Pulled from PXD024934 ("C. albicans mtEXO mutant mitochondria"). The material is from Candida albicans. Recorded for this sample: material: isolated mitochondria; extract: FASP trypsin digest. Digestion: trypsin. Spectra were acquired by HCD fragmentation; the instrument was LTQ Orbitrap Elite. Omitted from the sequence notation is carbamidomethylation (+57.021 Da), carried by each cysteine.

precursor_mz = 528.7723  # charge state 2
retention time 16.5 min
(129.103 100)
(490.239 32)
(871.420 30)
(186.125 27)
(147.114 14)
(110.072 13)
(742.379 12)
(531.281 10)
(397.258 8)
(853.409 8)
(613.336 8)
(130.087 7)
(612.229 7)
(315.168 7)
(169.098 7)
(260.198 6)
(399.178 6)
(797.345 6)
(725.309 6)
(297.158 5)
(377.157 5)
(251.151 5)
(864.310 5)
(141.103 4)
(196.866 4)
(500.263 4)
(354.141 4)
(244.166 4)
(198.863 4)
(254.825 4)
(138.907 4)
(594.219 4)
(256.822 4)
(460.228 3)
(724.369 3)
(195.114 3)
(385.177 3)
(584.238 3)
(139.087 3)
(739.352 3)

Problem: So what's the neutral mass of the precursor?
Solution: M = (m/z − 1.00728) × 2 = 1055.530 Da.

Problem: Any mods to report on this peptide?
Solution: No, nothing to report.

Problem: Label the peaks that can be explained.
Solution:
ion	m/z
y(1)-H2O	129.103
y(7)	871.420
b(2)	186.125
y(1)	147.114
imm(H)	110.072
y(6)	742.379
y(3)	397.258
y(7)-H2O	853.409
y(5)	613.336
y(1)-NH3	130.087
b(3)	315.168
b(2)-NH3	169.098
y(2)	260.198
b(7)^2+	399.178
b(7)	797.345
b(3)-H2O	297.158
HL internal	251.151
y(8)^2+	500.263
SEH internal	354.141
y(6)-H2O	724.369

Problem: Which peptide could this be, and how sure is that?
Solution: GKEESEHLK
Estimated confidence: 99%

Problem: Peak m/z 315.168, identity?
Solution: The ion at m/z 315.168 is b(3), corresponding to the first 3 residues (GKE), charge 1+.

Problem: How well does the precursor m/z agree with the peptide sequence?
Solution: The m/z calculates to 528.7696, so the error is +5.0 ppm.